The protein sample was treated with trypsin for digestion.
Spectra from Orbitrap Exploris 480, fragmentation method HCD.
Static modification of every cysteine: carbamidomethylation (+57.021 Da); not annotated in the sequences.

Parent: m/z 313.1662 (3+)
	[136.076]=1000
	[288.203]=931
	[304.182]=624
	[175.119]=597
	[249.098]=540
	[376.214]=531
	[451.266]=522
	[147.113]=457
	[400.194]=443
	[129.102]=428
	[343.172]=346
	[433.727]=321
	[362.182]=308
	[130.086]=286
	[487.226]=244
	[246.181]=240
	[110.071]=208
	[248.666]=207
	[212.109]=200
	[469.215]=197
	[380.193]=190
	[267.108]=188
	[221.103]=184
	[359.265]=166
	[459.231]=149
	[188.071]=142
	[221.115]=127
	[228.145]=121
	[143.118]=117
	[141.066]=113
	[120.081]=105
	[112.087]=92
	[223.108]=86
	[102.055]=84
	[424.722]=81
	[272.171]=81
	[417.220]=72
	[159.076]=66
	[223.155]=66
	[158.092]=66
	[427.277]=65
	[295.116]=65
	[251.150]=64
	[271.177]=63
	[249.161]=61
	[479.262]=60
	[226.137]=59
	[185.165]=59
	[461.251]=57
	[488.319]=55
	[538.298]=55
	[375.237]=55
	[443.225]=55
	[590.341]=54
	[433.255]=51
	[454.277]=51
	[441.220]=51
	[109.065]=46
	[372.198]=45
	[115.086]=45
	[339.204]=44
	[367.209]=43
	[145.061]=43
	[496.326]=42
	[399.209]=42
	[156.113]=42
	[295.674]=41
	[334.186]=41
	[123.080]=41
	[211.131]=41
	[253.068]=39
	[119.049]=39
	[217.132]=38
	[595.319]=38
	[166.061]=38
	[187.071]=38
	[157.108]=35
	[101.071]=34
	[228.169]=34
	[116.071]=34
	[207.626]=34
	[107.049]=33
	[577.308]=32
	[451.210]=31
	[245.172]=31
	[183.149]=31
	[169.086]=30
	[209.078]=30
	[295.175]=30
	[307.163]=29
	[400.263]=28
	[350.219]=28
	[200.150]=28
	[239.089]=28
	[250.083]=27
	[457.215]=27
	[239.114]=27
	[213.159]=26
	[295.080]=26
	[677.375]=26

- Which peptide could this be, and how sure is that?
  RADGSYIR - high, 99%

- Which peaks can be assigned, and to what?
  y1 at 175.119, y2 at 288.203, y3 at 451.266, y3 2+ at 226.137, y4 at 538.298, y5 at 595.319, b2 at 228.145, b3 at 343.172, b4 at 400.194, b5 at 487.226, y1-H2O at 157.108, y1-NH3 at 158.092, y2-NH3 at 271.177, y3-H2O at 433.255, y5-H2O at 577.308, b5-H2O at 469.215, a2 at 200.150, a4 at 372.198, a5 at 459.231, precursor-H2O 3+ at 307.163, Imm-R-NH3 at 112.087, Imm-Y at 136.076

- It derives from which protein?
  Large ribosomal subunit protein uL14 (rplN, A0A2A2UIQ5, Streptomyces albidoflavus), residues 71 to 78.

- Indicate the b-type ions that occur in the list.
  b2, b3, b4 and b5.

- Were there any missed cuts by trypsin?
  The missed-cleavage count is 1, with no cut after R1.